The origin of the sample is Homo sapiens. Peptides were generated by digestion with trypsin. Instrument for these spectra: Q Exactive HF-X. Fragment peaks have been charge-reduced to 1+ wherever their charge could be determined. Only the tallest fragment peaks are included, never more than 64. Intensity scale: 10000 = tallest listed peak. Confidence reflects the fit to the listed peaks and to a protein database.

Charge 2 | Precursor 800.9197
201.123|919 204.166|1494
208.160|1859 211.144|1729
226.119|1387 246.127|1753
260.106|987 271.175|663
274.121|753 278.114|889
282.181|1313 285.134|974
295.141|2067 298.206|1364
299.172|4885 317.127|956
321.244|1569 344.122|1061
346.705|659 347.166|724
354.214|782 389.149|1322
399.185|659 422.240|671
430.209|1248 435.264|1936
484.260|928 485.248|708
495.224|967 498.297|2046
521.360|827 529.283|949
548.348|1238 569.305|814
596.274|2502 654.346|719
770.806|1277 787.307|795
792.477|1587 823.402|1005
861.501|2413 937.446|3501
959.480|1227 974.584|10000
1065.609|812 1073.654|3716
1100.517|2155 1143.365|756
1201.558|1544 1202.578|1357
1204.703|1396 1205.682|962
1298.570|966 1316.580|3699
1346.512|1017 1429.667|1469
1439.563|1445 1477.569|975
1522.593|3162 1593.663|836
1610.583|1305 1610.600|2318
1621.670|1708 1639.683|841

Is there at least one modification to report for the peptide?
Yes, the peptide carries phosphorylation on S7 and a SILAC label on K15.

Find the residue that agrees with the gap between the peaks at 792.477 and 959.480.
Measured gap 167.003 versus residue mass 166.998: a match to serine (S) with phosphorylation.

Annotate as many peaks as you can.
  208.160 y2 +GK(+4.03)
  321.244 y3 +L
  521.360 y5 +TV
  792.477 y8 +GVD
  959.480 y9 +S(+79.97)
  299.172 b3 +LGQ
  430.209 b4 +M
  529.283 b5 +V
  861.501 y9-H3PO4
  974.584 y10-H3PO4
  1073.654 y11-H3PO4
  1204.703 y12-H3PO4
  271.175 a3
  317.127 GQM internal

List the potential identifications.
LGQMVLS(+79.97)GVDTVLGK(+4.03)
Probability correct: 99%
Could also be: none

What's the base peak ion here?
The peak at m/z 974.584 is y10-H3PO4: the last 10 residues (LSGVDTVLGK), charge 1+ after loss of phosphoric acid.